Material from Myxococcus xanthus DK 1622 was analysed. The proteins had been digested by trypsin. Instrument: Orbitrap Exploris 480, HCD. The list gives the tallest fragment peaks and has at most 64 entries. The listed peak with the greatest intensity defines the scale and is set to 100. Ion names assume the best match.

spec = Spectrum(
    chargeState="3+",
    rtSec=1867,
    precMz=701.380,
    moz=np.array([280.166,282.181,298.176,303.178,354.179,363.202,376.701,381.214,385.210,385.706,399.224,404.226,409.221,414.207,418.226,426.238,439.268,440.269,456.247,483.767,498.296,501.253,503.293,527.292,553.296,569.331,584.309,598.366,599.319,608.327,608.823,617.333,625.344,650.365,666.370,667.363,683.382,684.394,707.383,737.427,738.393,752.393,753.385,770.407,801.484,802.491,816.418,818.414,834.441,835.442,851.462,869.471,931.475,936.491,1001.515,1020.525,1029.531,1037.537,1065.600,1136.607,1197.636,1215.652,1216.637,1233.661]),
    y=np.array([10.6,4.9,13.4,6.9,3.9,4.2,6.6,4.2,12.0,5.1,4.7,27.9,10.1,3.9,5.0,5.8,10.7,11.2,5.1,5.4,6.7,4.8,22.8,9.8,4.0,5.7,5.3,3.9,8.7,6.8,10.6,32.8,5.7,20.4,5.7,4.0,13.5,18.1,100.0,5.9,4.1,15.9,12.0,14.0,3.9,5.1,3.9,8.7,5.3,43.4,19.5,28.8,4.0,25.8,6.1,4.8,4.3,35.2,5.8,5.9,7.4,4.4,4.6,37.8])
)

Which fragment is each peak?
280.166  internal PVT-H2O
298.176  internal PVT
303.178  y_2
385.210  b_4
399.224  internal VDLA
404.226  y_3
409.221  y_7-H2O++
418.226  y_7++
498.296  b_5
503.293  y_4
569.331  b_6
584.309  internal PVTTQG
608.327  y_11-H2O++
608.823  y_11-NH3++
617.333  y_11++
650.365  y_5
683.382  b_7
707.383  y_6
752.393  b_8-H2O
753.385  b_8-NH3
770.407  b_8
818.414  y_7-NH3
835.442  y_7
851.462  b_9-H2O
869.471  b_9
936.491  y_8
1020.525  y_9-NH3
1037.537  y_9
1065.600  b_11
1136.607  y_10
1215.652  y_11-H2O
1216.637  y_11-NH3
1233.661  y_11

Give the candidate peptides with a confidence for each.
IGVDLANSVPVTTQGFVTQR (99%)

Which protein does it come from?
LysM domain protein (MXAN_3001, Q1D813), residues 166 to 185.